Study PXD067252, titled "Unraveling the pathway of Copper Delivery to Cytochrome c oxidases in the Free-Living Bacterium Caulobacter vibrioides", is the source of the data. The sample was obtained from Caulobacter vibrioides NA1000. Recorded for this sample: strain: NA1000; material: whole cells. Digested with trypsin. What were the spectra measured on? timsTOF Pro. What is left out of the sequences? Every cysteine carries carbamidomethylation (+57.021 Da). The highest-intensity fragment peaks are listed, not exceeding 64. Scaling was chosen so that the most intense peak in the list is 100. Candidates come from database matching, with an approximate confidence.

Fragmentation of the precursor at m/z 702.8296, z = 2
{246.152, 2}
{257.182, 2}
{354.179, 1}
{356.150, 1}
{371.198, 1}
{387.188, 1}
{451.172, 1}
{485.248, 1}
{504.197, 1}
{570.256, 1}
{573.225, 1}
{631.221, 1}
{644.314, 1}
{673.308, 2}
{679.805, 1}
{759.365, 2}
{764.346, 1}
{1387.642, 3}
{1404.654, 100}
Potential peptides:
1. RVDESSPICDAR (0.60)
2. something unlisted (0.40)
Annotation: 1404.654 -> p; 246.152 -> y2; 371.198 -> b3; 570.256 -> b5-17; 354.179 -> b3-17; 504.197 -> y4-17